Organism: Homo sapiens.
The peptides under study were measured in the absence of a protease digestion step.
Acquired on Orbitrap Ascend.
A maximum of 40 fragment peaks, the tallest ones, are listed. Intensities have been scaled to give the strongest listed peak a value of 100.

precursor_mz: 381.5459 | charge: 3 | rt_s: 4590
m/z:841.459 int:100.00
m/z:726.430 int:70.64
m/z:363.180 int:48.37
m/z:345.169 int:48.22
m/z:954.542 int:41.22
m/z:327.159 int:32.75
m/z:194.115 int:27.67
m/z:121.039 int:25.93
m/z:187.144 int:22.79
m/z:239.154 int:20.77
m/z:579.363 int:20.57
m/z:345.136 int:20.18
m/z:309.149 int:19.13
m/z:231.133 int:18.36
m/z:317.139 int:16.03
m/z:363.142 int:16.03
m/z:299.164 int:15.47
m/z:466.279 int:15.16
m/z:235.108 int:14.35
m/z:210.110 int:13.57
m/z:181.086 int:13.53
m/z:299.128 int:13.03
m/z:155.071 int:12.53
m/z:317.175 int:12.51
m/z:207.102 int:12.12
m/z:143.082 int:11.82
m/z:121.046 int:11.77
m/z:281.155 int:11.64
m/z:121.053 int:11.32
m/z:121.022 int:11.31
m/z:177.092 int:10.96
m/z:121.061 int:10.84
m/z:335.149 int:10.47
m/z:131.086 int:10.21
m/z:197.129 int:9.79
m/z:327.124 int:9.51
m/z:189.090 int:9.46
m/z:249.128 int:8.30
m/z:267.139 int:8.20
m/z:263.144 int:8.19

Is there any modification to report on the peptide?
Negative.

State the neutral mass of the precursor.
It is 1141.616 Da, since (m/z − 1.00728) × 3 gives that value.

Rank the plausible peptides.
STIDFLKRY
Chance of being right: 99%

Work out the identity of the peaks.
[(466.279, "y(3) +KRY"), (579.363, "y(4) +L"), (726.430, "y(5) +F"), (841.459, "y(6) +D"), (954.542, "y(7) +I"), (189.090, "b(2) +ST")]